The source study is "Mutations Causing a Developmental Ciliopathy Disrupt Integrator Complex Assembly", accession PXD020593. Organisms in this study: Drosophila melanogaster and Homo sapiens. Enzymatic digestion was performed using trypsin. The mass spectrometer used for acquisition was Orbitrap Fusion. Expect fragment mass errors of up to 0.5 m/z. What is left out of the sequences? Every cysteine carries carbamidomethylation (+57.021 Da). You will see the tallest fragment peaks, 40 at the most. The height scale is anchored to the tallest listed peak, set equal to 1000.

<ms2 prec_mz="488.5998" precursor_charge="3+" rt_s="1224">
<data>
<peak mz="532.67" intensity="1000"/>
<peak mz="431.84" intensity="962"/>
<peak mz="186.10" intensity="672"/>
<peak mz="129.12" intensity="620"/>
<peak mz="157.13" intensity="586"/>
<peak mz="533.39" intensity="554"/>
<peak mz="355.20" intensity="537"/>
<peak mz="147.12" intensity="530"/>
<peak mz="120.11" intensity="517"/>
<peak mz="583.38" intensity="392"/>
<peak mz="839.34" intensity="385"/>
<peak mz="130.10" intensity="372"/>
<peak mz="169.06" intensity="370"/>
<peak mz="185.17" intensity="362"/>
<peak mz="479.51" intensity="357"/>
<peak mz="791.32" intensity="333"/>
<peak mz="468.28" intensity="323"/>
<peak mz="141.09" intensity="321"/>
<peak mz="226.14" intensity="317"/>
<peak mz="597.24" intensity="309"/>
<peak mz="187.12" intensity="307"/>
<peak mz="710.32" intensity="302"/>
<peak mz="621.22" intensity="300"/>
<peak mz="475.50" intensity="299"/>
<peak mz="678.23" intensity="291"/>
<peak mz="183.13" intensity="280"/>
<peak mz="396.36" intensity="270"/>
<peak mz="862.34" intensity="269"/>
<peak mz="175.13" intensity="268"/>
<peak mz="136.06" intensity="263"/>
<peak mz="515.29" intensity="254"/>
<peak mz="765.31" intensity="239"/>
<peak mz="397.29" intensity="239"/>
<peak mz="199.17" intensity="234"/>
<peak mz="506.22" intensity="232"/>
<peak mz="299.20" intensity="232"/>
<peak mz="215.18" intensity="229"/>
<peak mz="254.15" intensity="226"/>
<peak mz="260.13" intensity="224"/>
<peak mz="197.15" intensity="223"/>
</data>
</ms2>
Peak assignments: 147.12 y1, 260.13 y2, 199.17 y3(2+), 468.28 y4, 597.24 y5, 710.32 y6, 839.34 y7, 532.67 y9(2+), 583.38 y10(2+), 186.10 b2, 299.20 b3, 129.12 y1-H2O, 475.50 y8-H2O(2+)
Top candidate: ANLTPQEIEAHLK
Probability correct: 99%
Next best: none
Modified residues: none; Molecular formula: C64H106N18O21; Error: -0.3 ppm; Bonds covered: 10 of 12; Precursor neutral mass: 1462.778 Da; Order not shown by the fragments: A1-N2, P5-Q6